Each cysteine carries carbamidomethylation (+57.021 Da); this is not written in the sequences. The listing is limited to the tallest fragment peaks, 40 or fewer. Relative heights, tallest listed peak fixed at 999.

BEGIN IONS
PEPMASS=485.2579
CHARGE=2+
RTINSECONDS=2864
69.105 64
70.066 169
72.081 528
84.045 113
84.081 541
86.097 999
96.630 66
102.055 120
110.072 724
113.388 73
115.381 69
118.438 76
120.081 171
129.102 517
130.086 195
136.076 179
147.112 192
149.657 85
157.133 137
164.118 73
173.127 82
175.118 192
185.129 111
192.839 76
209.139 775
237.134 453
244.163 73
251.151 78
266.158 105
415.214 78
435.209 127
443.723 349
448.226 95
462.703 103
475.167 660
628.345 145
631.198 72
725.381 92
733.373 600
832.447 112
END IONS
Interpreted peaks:
- immonium V, 72.08
- immonium L/I, 86.10
- immonium H, 110.07
- y1, 175.12
- a2, 209.14
- b2, 237.13
- y5, 733.37
- y6, 832.45
Candidates, best first:
1. HVWVICR, near certain
Modifications: only the fixed ones
Formula: C44H68N14O9S
Calculated mass: 968.5014 Da
Share of listed intensity explained: 46%
Backbone bonds with an ion: 3 of 6
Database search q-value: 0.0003
Protein match: YtkD (BATR1942_13095, A0ABN3ZH54)
Observed mass: 968.501 Da

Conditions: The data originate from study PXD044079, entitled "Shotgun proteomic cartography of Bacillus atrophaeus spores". organism=Bacillus atrophaeus ATCC 9372. Sample details: strain: ATCC 9372; material: spores; extract: SDS-PAGE single band, trypsin digest. Proteolytic enzyme: trypsin. The peptides were measured on Q Exactive HF.